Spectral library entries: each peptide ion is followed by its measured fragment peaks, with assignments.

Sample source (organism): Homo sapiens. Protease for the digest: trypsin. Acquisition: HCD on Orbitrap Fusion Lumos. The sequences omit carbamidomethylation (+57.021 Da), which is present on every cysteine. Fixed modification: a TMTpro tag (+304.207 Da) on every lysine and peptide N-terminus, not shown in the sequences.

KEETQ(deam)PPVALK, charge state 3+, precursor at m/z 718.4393
<peaks>
    169.133 = 6.4 <int PV-28>
    178.404 = 26.8
    178.411 = 41.9
    197.128 = 3.0 <int PV>
    230.170 = 18.9
    232.177 = 2.7
    233.180 = 5.7
    268.165 = 4.8 <int PVA>
    294.181 = 6.9 <int PPV>
    305.214 = 6.5 <cleaved tag>
    323.225 = 2.7
    365.218 = 10.4 <int PPVA>
    369.262 = 5.5 <b1^2>
    388.289 = 3.4
    404.283 = 4.2
    416.285 = 11.6 <y5^2>
    433.783 = 9.2 <b2^2>
    451.320 = 40.1 <y1>
    464.311 = 3.6
    464.811 = 88.6 <y6^2>
    478.302 = 3.7 <int PPVAL>
    484.307 = 3.3
    498.305 = 13.9 <b3^2>
    526.815 = 4.5
    534.830 = 5.1
    548.829 = 18.6 <b4^2>
    564.405 = 30.2 <y2>
    591.336 = 4.0
    599.353 = 26.4
    604.346 = 4.3 <b5-18^2>
    612.851 = 10.7
    613.351 = 92.2 <b5^2>
    619.374 = 9.8
    635.442 = 54.0 <y3>
    647.369 = 8.6
    648.353 = 2.8
    652.871 = 3.9 <b6-18^2>
    661.375 = 5.7
    661.877 = 56.7 <b6^2>
    686.370 = 2.8
    690.448 = 2.9
    696.404 = 2.7
    699.451 = 3.4
    710.404 = 4.7 <b7^2>
    712.436 = 12.1 <parent-18^3>
    734.510 = 14.1 <y4>
    737.519 = 5.3 <b1>
    745.938 = 5.6
    759.937 = 18.6 <b8^2>
    767.479 = 5.5
    768.478 = 6.7
    771.489 = 5.8
    773.497 = 6.0
    795.456 = 19.8 <b9^2>
    831.562 = 32.1 <y5>
    851.998 = 5.7 <b10^2>
    866.563 = 4.9 <b2>
    925.050 = 5.8
    928.616 = 100.0 <y6>
    961.068 = 4.7
    962.573 = 4.0
    987.583 = 3.5
    990.086 = 4.8
    991.087 = 6.2
    995.602 = 8.0 <b3>
    996.091 = 11.9
    996.590 = 37.5
    998.591 = 29.0
    999.594 = 50.9
    1039.647 = 4.3
    1057.657 = 3.4 <y7>
    1063.565 = 2.7
    1064.561 = 8.5
    1065.557 = 9.6
    1068.567 = 7.7
    1069.571 = 8.3
    1070.573 = 11.0
    1096.650 = 7.8 <b4>
    1158.706 = 4.8 <y8>
    1162.608 = 4.7
    1167.623 = 4.1
    1181.667 = 4.2
    1197.697 = 15.4 <a5>
    1207.681 = 6.3 <b5-18>
    1224.695 = 6.8
    1225.693 = 69.3 <b5>
    1287.749 = 4.0 <y9>
    1416.791 = 4.4 <y10>
    1518.868 = 4.6 <b8>
    1589.908 = 3.2 <b9>
    1702.989 = 3.9 <b10>
    1822.203 = 3.9
    1831.027 = 8.0
    1833.022 = 9.6
    1837.036 = 2.8
    1839.047 = 5.7
    1841.059 = 5.4
    1843.064 = 12.8
    1845.062 = 8.3
    1886.379 = 4.6
</peaks>
Probability: 0.99